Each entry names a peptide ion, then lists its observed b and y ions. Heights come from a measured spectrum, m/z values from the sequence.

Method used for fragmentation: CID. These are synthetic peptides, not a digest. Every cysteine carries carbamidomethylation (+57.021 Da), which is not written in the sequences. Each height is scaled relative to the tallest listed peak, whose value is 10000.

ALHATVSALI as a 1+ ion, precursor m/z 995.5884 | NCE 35
494.272 = 600 (b5)
593.341 = 1500 (b6)
680.373 = 800 (b7)
751.410 = 3501 (b8)
864.494 = 10000 (b9)

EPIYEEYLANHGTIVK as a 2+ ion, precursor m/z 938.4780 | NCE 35
359.265 = 1053 (y3)
460.313 = 1053 (y4)
503.250 = 2632 (b4)
517.334 = 3157 (y5)
632.293 = 526 (b5)
654.393 = 2632 (y6)
687.357 = 526 (y12^2)
759.349 = 1053 (b13^2)
761.335 = 1053 (b6)
768.436 = 10000 (y7)
768.888 = 3157 (y13^2)
815.891 = 1053 (b14^2)
825.430 = 3684 (y14^2)
839.473 = 8945 (y8)
865.425 = 2632 (b15^2)
873.957 = 4211 (y15^2)
924.399 = 1578 (b7)
952.557 = 5264 (y9)
1037.483 = 2106 (b8)
1108.520 = 1578 (b9)
1115.621 = 6841 (y10)
1222.563 = 526 (b10)
1244.663 = 4736 (y11)
1359.622 = 1578 (b11)
1373.706 = 5791 (y12)
1416.643 = 1053 (b12)
1517.691 = 1578 (b13)
1536.769 = 2106 (y13)
1630.775 = 2106 (b14)
1649.853 = 1053 (y14)
1729.843 = 1578 (b15)

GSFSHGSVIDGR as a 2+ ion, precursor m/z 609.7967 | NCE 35
175.119 = 300 (y1)
232.140 = 5698 (y2)
323.680 = 200 (y6^2)
347.167 = 1000 (y3)
379.161 = 200 (b4)
380.175 = 600 (b8^2)
420.720 = 3401 (y8^2)
436.717 = 300 (b9^2)
460.251 = 1200 (y4)
464.236 = 2600 (y9^2)
494.230 = 300 (b10^2)
516.220 = 3601 (b5)
522.741 = 200 (b11^2)
537.770 = 2400 (y10^2)
559.320 = 1300 (y5)
573.242 = 1400 (b6)
581.286 = 800 (y11^2)
646.352 = 1801 (y6)
660.274 = 600 (b7)
703.373 = 10000 (y7)
759.342 = 900 (b8)
840.432 = 2900 (y8)
872.426 = 1000 (b9)
927.464 = 1300 (y9)
987.453 = 7202 (b10)
1044.474 = 500 (b11)

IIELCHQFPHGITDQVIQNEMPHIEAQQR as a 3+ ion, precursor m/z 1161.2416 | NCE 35
356.218 = 241 (b3)
431.236 = 241 (y3)
441.233 = 361 (y7^2)
469.302 = 361 (b4)
489.759 = 241 (y8^2)
502.273 = 1687 (y4)
629.333 = 120 (b5)
631.316 = 2410 (y5)
666.830 = 120 (b11^2)
676.822 = 241 (y11^2)
723.372 = 482 (b12^2)
740.852 = 120 (y12^2)
744.400 = 964 (y6)
766.392 = 723 (b6)
797.394 = 602 (y13^2)
831.409 = 723 (b14^2)
881.459 = 1085 (y7)
894.450 = 1927 (b7)
895.438 = 2410 (b15^2)
910.957 = 482 (y15^2)
944.972 = 2651 (b16^2)
968.471 = 602 (y16^2)
978.512 = 10000 (y8)
1001.514 = 2289 (b17^2)
1018.995 = 844 (y17^2)
1041.519 = 3132 (b8)
1065.544 = 2289 (b18^2)
1075.537 = 844 (y18^2)
1104.047 = 723 (y19^2)
1109.552 = 2771 (y9)
1138.571 = 361 (b9)
1172.577 = 602 (y20^2)
1187.086 = 602 (b20^2)
1221.103 = 1445 (y21^2)
1238.595 = 1085 (y10)
1252.607 = 4216 (b21^2)
1275.630 = 844 (b10)
1294.637 = 1687 (y22^2)
1332.652 = 602 (b11)
1352.638 = 2169 (y11)
1358.667 = 602 (y23^2)
1369.662 = 1205 (b23^2)
1426.205 = 482 (b24^2)
1427.196 = 2289 (y24^2)
1445.736 = 723 (b12)
1480.696 = 1205 (y12)
1490.726 = 1326 (b25^2)
1507.211 = 120 (y25^2)
1546.783 = 120 (b13)
1563.753 = 120 (y26^2)
1590.274 = 241 (b27^2)
1593.780 = 1085 (y13)
1628.275 = 241 (y27^2)
1661.810 = 1205 (b14)
1692.849 = 241 (y14)
1789.869 = 241 (b15)
1820.907 = 361 (y15)
1888.937 = 361 (b16)
1935.934 = 120 (y16)

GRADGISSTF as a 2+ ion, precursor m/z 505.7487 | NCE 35
166.086 = 3101 (y1)
214.130 = 100 (b2)
267.134 = 3401 (y2)
285.167 = 100 (b3)
329.169 = 300 (b7^2)
354.166 = 1200 (y3)
372.685 = 100 (b8^2)
400.194 = 2900 (b4)
423.209 = 5898 (b9^2)
441.198 = 3999 (y4)
457.215 = 200 (b5)
554.282 = 100 (y5)
570.299 = 10000 (b6)
611.304 = 200 (y6)
657.331 = 3501 (b7)
726.330 = 900 (y7)
744.363 = 4399 (b8)
797.368 = 200 (y8)
845.411 = 8701 (b9)

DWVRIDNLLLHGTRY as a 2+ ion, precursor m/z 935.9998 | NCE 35
496.251 = 200 (y4)
557.283 = 200 (b4)
633.310 = 400 (y5)
670.367 = 900 (b5)
688.378 = 100 (b11^2)
735.912 = 200 (y12^2)
746.394 = 400 (y6)
767.412 = 200 (b13^2)
785.394 = 2900 (b6)
845.463 = 1801 (b14^2)
859.478 = 300 (y7)
878.486 = 10000 (y14^2)
899.437 = 400 (b7)
972.562 = 200 (y8)
1012.521 = 200 (b8)
1086.605 = 3401 (y9)
1125.605 = 300 (b9)
1201.632 = 400 (y10)
1238.689 = 600 (b10)
1314.716 = 400 (y11)
1375.748 = 300 (b11)

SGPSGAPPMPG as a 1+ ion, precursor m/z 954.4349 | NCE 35
498.238 = 10000 (y5)
554.257 = 100 (b7)
569.275 = 100 (y6)
782.350 = 5400 (b9)
810.381 = 600 (y9)
879.403 = 200 (b10)

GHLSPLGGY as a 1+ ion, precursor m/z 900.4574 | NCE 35
296.124 = 200 (y3)
308.172 = 600 (b3)
395.204 = 1899 (b4)
409.208 = 300 (y4)
492.257 = 200 (b5)
506.261 = 10000 (y5)
593.293 = 5400 (y6)
605.341 = 1899 (b6)
662.362 = 2700 (b7)
706.377 = 1500 (y7)
719.383 = 3899 (b8)
843.436 = 300 (y8)